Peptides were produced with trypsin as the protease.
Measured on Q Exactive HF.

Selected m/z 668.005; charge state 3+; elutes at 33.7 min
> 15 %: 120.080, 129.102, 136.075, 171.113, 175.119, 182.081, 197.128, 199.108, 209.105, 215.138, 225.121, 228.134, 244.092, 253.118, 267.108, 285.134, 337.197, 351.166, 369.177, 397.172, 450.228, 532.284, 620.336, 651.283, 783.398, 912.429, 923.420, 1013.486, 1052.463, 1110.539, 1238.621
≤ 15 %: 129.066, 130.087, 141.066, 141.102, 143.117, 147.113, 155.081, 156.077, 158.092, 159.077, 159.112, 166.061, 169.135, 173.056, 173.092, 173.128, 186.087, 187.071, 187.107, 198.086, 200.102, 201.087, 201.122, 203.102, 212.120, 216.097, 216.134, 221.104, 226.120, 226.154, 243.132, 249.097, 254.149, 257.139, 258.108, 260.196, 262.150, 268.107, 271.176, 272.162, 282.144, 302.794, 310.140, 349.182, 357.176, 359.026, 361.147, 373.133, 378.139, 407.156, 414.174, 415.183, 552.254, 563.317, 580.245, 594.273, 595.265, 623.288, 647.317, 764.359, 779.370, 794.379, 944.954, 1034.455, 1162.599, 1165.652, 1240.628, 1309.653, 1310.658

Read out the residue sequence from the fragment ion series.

The neutral mass calculated from the precursor m/z 668.005 and charge 3+ is 2000.993 Da.

y ions read from the C-terminal end; the starting point is water plus a proton (19.018):
y1 175.119: +156.101 = R
y2 262.150: +87.031 = S
y3 349.182: +87.032 = S
y4 450.228: +101.046 = T
y5 563.317: +113.089 = L/I
y6 620.336: +57.019 = G
y7 783.398: +163.062 = Y
y8 912.429: +129.031 = E
y9 1013.486: +101.057 = T
y10 1110.539: +97.053 = P
y11 1238.621: +128.082 = K
y12 1309.653: +71.032 = A
Gap between the last y ion and the whole peptide (MH+): 692.35 = an unresolved gap

b series, read from the N-terminus, starting from a proton (1.007):
b2 171.113: +170.106 = a gap, perhaps A + V, or G + L/I
b3 228.134: +57.021 = G
b? 764.359: +536.225 = an unresolved gap

b 228.134 plus y 1309.653 differs from the neutral mass plus two protons by 465.22 = an unresolved gap

Putting the steps together: <gap 170.106>G<gap 465.22>AKPTEYGLTSSR. This is not a full sequence. Any L could be I.

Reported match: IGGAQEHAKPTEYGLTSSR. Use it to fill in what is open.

IG weighs 170.106, for the gap of 170.106.
AQEH weighs 465.197, for the gap of 465.22.
Total: 2000.992 Da calculated, 2000.993 Da from the precursor.

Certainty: 99%
Peaks accounted for: 175.12 y1 | 262.15 y2 | 349.18 y3 | 450.23 y4 | 563.32 y5 | 620.34 y6 | 783.40 y7 | 912.43 y8 | 1013.49 y9 | 1110.54 y10 | 1238.62 y11 | 1309.65 y12 | 944.95 y18²⁺ | 171.11 b2 | 228.13 b3 | 764.36 b8 | 158.09 y1-NH3 | 143.12 a2 | 186.09 int GGA | 254.15 int GLT-H2O | 272.16 int GLT | 337.20 int HAK | 136.08 Y immonium | 1310.66 y12 M+1